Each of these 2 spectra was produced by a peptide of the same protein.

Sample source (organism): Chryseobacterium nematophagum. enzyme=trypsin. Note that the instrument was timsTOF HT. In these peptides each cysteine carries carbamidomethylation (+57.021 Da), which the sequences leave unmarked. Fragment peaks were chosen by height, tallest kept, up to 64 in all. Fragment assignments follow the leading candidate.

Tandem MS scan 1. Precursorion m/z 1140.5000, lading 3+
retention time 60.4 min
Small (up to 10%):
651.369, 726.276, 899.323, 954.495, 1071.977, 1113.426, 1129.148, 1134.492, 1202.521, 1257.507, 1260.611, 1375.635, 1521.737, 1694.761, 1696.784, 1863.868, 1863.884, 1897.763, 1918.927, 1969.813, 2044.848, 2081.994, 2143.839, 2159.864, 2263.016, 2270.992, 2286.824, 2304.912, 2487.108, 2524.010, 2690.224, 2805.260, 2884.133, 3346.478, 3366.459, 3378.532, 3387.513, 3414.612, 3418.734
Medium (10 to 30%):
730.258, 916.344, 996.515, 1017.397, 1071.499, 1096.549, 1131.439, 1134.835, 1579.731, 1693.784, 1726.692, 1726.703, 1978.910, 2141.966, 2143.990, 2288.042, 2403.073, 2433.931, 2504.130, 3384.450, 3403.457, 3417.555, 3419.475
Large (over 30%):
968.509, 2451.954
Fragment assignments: 651.37 y5; 730.26 b6; 899.32 b7-NH3; 916.34 b7; 968.51 y8; 1017.40 b8; 1071.50 y18(2+); 1113.43 b9-H2O; 1131.44 b9; 1134.49 p-H2O(3+); 1134.84 p-NH3(3+); 1260.61 y10; 1375.64 y11; 1579.73 y13; 1693.78 y14; 1726.70 b14; 1863.88 y16; 1897.76 b16; 1978.91 y17; 2044.85 b17; 2141.97 y18; 2159.86 b18; 2270.99 y19-H2O; 2304.91 b19-H2O; 2403.07 y20; 2433.93 b20-H2O; 2451.95 b20; 2487.11 y21-NH3; 2504.13 y21; 2690.22 y22; 3419.48 p
Matches:
1. ENQEDNWTNFYDGINGFDYEPGYEYVIK [98%]

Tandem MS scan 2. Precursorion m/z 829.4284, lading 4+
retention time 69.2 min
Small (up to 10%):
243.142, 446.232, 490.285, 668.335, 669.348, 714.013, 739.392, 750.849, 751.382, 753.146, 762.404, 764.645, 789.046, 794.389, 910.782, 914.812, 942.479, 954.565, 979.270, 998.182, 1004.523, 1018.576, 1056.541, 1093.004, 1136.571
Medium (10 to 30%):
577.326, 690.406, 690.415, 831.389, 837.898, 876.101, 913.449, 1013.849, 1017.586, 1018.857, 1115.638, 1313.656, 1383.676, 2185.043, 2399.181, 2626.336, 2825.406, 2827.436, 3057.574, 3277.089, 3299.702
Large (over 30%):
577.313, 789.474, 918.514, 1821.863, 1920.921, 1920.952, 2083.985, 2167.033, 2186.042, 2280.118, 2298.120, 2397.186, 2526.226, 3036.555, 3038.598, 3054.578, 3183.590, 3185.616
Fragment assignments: 490.29 y4; 577.31 y5; 668.34 b6; 690.41 y6; 789.47 y7; 837.90 b15(2+); 913.45 b24(3+); 918.51 y8; 942.48 b25(3+); 1017.59 y9; 1018.86 b27(3+); 1093.00 b19(2+); 1383.68 b12; 1821.86 b16; 1920.92 b17; 2083.99 b18; 2167.03 b19-H2O; 2185.04 b19; 2280.12 b20-H2O; 2298.12 b20; 2397.19 b21; 2526.23 b22; 2825.41 b25; 3036.56 b27-H2O; 3054.58 b27; 3183.59 b28
Matches:
1. VRPEADPYRPSDSGFFVYTLVEVISKTEI [98%]

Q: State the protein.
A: DUF4377 domain-containing protein (D1632_14285, A0A3M7L7L4).

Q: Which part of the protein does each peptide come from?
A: ENQEDNWTNFYDGINGFDYEPGYEYVIK (80-107), VRPEADPYRPSDSGFFVYTLVEVISKTEI (108-136).

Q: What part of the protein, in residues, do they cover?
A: 57 of 136 residues; coverage 42%.